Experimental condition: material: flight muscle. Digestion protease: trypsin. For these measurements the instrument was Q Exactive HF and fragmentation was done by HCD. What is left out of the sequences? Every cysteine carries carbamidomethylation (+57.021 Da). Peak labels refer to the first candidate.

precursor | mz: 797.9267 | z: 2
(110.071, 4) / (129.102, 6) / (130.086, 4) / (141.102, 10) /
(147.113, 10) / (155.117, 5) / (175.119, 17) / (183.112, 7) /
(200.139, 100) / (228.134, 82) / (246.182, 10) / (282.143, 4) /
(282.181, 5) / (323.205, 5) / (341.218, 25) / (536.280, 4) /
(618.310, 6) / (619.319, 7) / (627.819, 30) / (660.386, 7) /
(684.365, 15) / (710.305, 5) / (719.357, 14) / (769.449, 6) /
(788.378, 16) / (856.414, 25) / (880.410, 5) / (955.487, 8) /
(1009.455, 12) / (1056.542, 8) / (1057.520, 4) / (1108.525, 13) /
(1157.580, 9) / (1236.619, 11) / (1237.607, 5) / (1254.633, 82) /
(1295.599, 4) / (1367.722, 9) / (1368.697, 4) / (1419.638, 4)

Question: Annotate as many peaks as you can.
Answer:
147.113	y1
246.182	y2
618.310	y5
719.357	y6
856.414	y7
955.487	y8
1056.542	y9
1157.580	y10
1254.633	y11
627.819	y11^2
1367.722	y12
684.365	y12^2
228.134	b2
341.218	b3
129.102	y1-18
130.086	y1-17
1236.619	y11-18
1237.607	y11-17
323.205	b3-18
200.139	a2
536.280	int(PTTVH)
110.071	Imm-H

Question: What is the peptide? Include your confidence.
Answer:
  NILPTTVHTNEEVK - 0.99

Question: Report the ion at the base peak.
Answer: Identity of m/z 200.139: a2 - the first 2 residues (NI), charge 1+, minus CO.